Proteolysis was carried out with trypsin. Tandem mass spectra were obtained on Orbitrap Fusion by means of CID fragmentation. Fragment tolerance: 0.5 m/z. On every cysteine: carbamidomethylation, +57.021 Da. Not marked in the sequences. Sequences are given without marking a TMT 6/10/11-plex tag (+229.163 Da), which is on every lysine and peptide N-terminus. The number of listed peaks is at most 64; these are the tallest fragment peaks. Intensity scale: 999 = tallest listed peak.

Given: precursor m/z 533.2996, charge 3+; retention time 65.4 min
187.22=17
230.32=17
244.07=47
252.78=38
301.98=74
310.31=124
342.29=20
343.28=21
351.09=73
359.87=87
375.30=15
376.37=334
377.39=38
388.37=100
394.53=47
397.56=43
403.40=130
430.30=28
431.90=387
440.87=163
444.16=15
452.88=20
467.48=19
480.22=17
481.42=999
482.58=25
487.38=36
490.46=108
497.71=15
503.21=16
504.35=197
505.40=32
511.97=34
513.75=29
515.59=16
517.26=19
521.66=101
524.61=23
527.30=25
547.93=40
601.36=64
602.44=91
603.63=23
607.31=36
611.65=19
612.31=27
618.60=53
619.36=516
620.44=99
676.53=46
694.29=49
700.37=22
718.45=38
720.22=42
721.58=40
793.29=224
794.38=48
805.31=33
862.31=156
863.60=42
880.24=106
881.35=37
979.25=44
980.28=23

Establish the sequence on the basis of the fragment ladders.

The precursor appears at m/z 533.2996 with charge 3+; its neutral mass is 1596.877 Da.

Here is the y series, read from the C-terminus and starting from water plus a proton (19.018):
y1 376.37: +357.35 = K(+229.16)
y2 504.35: +127.98 = Q
y3 619.36: +115.01 = D
y4 718.45: +99.09 = V
y5 805.31: +86.86 = S
Step from the final y ion to the whole peptide (MH+): 792.57 = residues left unassigned

b ions, from the N-terminus, starting at a proton (1.007):
b(n) 607.31: +606.30 = residues left unassigned
b(n) 694.29: +86.98 = S
b(n) 793.29: +99.00 = V
b(n) 880.24: +86.95 = S

Putting the steps together: {606.30}SVSVDQK. This is not a full sequence.

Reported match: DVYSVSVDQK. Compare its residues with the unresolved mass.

606.30 = (tmt)-DVY (calculated 606.322)
Its calculated mass is 1596.876 Da, and the precursor gives 1596.877.

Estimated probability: 99%
Fragment ions:
m/z 481.42: b7-H2O 2+
m/z 619.36: y3
m/z 431.90: b6-H2O 2+
m/z 376.37: y1
m/z 793.29: b5
m/z 504.35: y2
m/z 440.87: b6 2+
m/z 862.31: b6-H2O
m/z 403.40: y5 2+
m/z 310.31: y3 2+
m/z 490.46: b7 2+
m/z 880.24: b6
m/z 388.37: b5-H2O 2+
m/z 620.44: y3 isotope
m/z 359.87: y4 2+
m/z 601.36: y3-H2O
m/z 694.29: b4
m/z 794.38: b5 isotope
m/z 547.93: b8 2+
m/z 377.39: y1 isotope
m/z 718.45: y4
m/z 881.35: b6 isotope
m/z 607.31: b3
m/z 805.31: y5
m/z 505.40: y2 isotope
m/z 700.37: y4-H2O